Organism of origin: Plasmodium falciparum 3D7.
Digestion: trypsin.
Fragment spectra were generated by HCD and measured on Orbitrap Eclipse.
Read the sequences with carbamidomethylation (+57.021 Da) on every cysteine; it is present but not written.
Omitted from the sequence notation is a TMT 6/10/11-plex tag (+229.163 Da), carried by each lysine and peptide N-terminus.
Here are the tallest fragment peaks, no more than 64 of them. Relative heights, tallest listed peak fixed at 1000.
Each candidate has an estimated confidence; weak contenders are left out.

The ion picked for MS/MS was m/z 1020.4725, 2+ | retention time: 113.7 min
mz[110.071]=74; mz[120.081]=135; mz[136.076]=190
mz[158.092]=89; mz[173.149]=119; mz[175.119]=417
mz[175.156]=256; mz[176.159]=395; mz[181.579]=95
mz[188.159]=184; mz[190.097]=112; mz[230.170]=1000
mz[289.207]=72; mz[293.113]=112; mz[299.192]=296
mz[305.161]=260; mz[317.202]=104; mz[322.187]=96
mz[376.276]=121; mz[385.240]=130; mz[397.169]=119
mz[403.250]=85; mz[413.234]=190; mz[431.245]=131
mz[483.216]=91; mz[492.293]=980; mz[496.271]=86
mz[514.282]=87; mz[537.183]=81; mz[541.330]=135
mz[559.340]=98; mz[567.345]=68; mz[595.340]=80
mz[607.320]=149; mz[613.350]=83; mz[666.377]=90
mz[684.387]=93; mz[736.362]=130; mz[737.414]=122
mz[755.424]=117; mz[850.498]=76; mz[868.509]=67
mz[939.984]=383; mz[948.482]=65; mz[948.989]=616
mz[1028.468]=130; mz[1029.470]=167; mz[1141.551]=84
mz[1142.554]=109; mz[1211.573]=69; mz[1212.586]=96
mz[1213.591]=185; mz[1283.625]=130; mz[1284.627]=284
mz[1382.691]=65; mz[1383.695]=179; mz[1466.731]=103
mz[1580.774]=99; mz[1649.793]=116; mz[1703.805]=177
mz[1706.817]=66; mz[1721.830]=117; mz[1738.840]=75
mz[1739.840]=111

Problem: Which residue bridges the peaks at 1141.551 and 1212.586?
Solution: The residue matching the gap of 71.035 is alanine (A), residue mass 71.037.

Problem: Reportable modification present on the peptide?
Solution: Yes, namely phosphorylation on S1 and oxidation on M3.

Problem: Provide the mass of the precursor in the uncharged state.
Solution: 2038.930 Da, from (m/z − 1.00728) × 2.

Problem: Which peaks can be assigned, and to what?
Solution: y1 at 175.119, y2 at 322.187, y4 at 492.293, y5 at 607.320, y6 at 736.362, y8 at 1028.468, y9 at 1141.551, y10 at 1212.586, y11 at 1283.625, y12 at 1382.691, b1 at 397.169, y1-NH3 at 158.092, y2-NH3 at 305.161, b2-H3PO4 at 413.234, a2 at 483.216, internal YEED at 537.183, F immonium at 120.081, Y immonium at 136.076, cleaved tag at 230.170, y8 M+1 at 1029.470, y9 M+1 at 1142.554

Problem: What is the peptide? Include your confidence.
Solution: S(ph)NM(ox)VAAIYEEDAVFR
Confidence in the match: near certain, 99%
Other possibilities: none